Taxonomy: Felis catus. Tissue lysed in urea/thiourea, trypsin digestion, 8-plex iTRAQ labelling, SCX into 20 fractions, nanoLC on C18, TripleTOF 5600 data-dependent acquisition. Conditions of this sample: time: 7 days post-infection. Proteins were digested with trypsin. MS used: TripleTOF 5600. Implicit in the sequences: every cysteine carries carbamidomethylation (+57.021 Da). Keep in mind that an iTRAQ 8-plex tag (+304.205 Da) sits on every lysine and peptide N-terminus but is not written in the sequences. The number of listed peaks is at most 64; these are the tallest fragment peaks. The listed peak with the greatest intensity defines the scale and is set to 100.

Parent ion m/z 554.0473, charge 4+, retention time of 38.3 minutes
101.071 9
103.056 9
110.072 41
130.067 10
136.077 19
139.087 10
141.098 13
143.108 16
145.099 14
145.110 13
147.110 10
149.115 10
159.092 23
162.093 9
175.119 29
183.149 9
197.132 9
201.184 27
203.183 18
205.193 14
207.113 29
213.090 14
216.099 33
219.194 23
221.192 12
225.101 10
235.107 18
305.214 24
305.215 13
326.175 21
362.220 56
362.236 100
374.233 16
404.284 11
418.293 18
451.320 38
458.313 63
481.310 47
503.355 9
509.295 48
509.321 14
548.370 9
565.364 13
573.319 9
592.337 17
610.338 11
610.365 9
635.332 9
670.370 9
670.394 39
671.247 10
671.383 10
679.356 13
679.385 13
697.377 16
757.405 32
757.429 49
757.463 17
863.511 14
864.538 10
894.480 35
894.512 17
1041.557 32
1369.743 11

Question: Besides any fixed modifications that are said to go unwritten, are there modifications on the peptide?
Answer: None.

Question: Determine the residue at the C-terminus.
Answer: R, that is, arginine.

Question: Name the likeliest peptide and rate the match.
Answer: GFTSFSQIFHSPDLAVR
ID confidence: 0.99

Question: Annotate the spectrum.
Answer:
* 101.071 = Q immonium
* 110.072 = H immonium
* 175.119 = y_1
* 207.113 = int. SF-CO
* 213.090 = int. PD
* 216.099 = int. SQ
* 225.101 = int. HS
* 235.107 = int. SF
* 305.214 = cleaved tag
* 326.175 = int. PDL
* 362.236 = b_1
* 458.313 = y_4
* 481.310 = a_2
* 509.295 = b_2
* 592.337 = b_3-H2O
* 610.338 = b_3
* 670.394 = y_6
* 679.385 = b_4-H2O
* 697.377 = b_4
* 757.429 = y_7
* 894.480 = y_8
* 1041.557 = y_9
* 1369.743 = y_12

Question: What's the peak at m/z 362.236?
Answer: The peak at m/z 362.236 is assigned to b_1, which represents the first residue (G), charge 1+.

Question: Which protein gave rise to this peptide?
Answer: Serpin domain-containing protein (SERPING1, A0ABI7Y7Z6), residues 229 to 245.

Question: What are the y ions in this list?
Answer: y1, y4, y6, y7, y8, y9 and y12.